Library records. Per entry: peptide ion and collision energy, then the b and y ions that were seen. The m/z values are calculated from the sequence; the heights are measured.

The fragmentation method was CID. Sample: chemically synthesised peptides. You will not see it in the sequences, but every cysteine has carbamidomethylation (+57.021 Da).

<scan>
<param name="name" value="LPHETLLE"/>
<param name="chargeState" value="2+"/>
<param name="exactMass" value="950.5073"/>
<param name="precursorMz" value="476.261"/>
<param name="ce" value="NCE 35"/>
<masses>148.060 211.144 261.145 346.192 348.203 371.193 374.229 402.734 419.719 578.293 604.319 691.377 804.461 838.430</masses>
<heights>280 20 270 50 30 10 20 140 20 60 10 530 1000 10</heights>
<ion>"y1" "b2" "y2" "b6++" "b3" "y6++" "y3" "b7++" "y7++" "b5" "y5" "b6" "b7" "y7"</ion>
</scan>

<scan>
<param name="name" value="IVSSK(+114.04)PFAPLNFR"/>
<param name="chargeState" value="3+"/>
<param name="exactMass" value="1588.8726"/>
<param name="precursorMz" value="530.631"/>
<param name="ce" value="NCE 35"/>
<masses>213.160 323.687 359.206 436.230 472.764 481.266 549.314 602.335 629.362 646.367 689.367 717.404 738.902 944.520 961.525</masses>
<heights>70 190 10 20 30 70 20 30 30 170 1000 20 20 30 30</heights>
<ion>"b2" "y5++" "y6++" "y3" "b8++" "y8++" "y4" "y9++" "b5" "y5" "y11++" "y6" "y12++" "b8" "y8"</ion>
</scan>

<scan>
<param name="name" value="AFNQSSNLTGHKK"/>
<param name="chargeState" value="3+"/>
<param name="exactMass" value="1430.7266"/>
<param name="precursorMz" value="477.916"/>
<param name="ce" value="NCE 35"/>
<masses>219.113 399.235 442.751 461.214 469.288 486.267 550.296 607.318 680.852</masses>
<heights>80 10 30 20 30 30 80 1000 60</heights>
<ion>"b2" "y7++" "y8++" "b4" "y4" "y9++" "y10++" "y11++" "y12++"</ion>
</scan>

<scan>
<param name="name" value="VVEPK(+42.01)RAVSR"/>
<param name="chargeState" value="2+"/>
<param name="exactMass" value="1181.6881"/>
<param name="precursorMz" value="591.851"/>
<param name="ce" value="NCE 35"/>
<masses>175.119 199.144 262.151 328.187 361.219 411.745 428.262 432.257 492.783 542.317 751.446 822.483 855.516 921.552 984.559 1008.584</masses>
<heights>20 50 30 20 30 10 1000 90 80 30 40 20 40 50 20 100</heights>
<ion>"y1" "b2" "y2" "b3" "y3" "b7++" "y7++" "y4" "y8++" "y9++" "b6" "b7" "y7" "b8" "y8" "b9"</ion>
</scan>

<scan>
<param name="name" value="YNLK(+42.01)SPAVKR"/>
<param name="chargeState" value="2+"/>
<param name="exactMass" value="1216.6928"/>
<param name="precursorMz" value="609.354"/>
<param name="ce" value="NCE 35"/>
<masses>175.119 278.114 285.690 303.214 373.198 391.198 402.282 408.716 414.259 470.801 473.319 527.822 561.303 570.372 648.335 657.404 745.388 827.510 915.493 940.594 1043.588</masses>
<heights>20 310 10 90 20 160 30 20 60 580 20 230 170 510 70 1000 10 530 60 280 30</heights>
<ion>"y1" "b2" "y5++" "y2" "b6++" "b3" "y3" "b7++" "y7++" "y8++" "y4" "y9++" "b4" "y5" "b5" "y6" "b6" "y7" "b8" "y8" "b9"</ion>
</scan>

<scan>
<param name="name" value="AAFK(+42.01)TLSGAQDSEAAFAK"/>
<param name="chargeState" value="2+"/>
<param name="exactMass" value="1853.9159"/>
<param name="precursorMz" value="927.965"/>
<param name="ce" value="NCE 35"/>
<masses>290.150 365.218 436.255 445.243 460.255 507.293 509.272 519.249 547.759 561.303 566.785 591.275 610.301 636.335 647.817 674.387 698.341 710.341 723.367 745.860 761.419 783.394 818.441 819.394 838.394 854.912 856.928 889.478 892.447 966.453 1017.536 1037.490 1094.511 1132.563 1181.543 1219.595 1294.627 1348.638 1395.675 1419.675 1490.712 1565.781 1637.781 1708.818</masses>
<heights>20 240 110 10 120 170 30 10 20 80 20 20 30 70 30 190 50 70 190 100 190 140 100 100 270 150 230 210 140 370 120 330 980 120 1000 60 310 130 400 150 310 20 280 100</heights>
<ion>"b3" "y3" "y4" "b9++" "b4" "y5" "b10++" "y10++" "y11++" "b5" "b11++" "y12++" "b12++" "y6" "y13++" "b6" "y14++" "b14++" "y7" "b15++" "b7" "y15++" "b8" "b16++" "y8" "b17++" "y16++" "b9" "y17++" "y9" "b10" "y10" "y11" "b11" "y12" "b12" "y13" "b13" "y14" "b14" "b15" "y15" "b16" "b17"</ion>
</scan>

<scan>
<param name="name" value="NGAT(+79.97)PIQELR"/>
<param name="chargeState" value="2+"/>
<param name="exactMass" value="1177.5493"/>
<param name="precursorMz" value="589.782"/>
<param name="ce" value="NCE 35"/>
<masses>172.072 175.119 243.109 288.203 378.224 417.246 424.123 468.731 504.250 521.176 532.760 545.304 634.260 658.388 755.441 762.318 891.361 936.455 1004.445 1007.492</masses>
<heights>20 40 120 170 50 190 180 40 40 10 580 270 30 20 1000 20 40 220 30 20</heights>
<ion>"b2" "y1" "b3" "y2" "y6++" "y3" "b4" "y7++" "y8++" "b5" "y9++" "y4" "b6" "y5" "y6" "b7" "b8" "y7" "b9" "y8"</ion>
</scan>

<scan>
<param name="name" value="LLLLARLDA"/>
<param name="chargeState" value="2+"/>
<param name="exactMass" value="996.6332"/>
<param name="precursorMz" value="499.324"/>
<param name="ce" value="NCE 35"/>
<masses>205.082 227.175 318.166 340.259 386.240 397.287 442.782 453.344 454.800 474.267 524.381 545.304 658.388 680.482 771.472 793.566 884.556 908.593</masses>
<heights>40 440 30 310 190 10 110 230 460 130 60 490 450 90 1000 100 40 20</heights>
<ion>"y2" "b2" "y3" "b3" "y7++" "b7++" "y8++" "b4" "b8++" "y4" "b5" "y5" "y6" "b6" "y7" "b7" "y8" "b8"</ion>
</scan>

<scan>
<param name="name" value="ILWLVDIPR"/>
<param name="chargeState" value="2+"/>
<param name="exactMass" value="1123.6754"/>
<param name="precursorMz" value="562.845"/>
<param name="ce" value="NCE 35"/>
<masses>175.119 227.175 272.172 300.179 385.256 413.255 449.761 500.283 506.303 526.339 599.351 625.407 712.435 740.434 853.518 898.515 950.571 1011.599</masses>
<heights>62 219 406 47 172 359 921 625 62 516 765 406 453 203 359 1000 47 31</heights>
<ion>"y1" "b2" "y2" "y5++" "y3" "b3" "y7++" "y4" "y8++" "b4" "y5" "b5" "y6" "b6" "b7" "y7" "b8" "y8"</ion>
</scan>

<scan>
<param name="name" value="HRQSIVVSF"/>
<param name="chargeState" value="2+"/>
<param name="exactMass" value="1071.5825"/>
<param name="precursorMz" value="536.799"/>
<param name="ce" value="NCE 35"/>
<masses>166.086 253.118 294.167 311.675 352.187 361.209 410.743 422.226 451.255 454.259 509.258 622.342 721.410 779.430 820.479 907.511</masses>
<heights>70 240 30 50 80 320 1000 10 40 1000 20 150 370 10 340 50</heights>
<ion>"y1" "y2" "b2" "b5++" "y3" "b6++" "b7++" "b3" "y4" "b8++" "b4" "b5" "b6" "y7" "b7" "b8"</ion>
</scan>

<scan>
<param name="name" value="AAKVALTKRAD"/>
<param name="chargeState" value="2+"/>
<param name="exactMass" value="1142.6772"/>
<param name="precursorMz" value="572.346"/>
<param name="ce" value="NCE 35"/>
<masses>271.176 352.208 361.183 370.245 387.727 437.261 441.282 470.309 489.278 501.309 505.827 536.827 554.366 590.326 655.414 703.410 774.447 783.509 873.515</masses>
<heights>120 230 120 500 20 110 200 150 200 480 320 100 470 360 70 350 1000 90 380</heights>
<ion>"b3" "y6++" "y3" "b4" "y7++" "y8++" "b5" "b9++" "y4" "y9++" "b10++" "y10++" "b6" "y5" "b7" "y6" "y7" "b8" "y8"</ion>
</scan>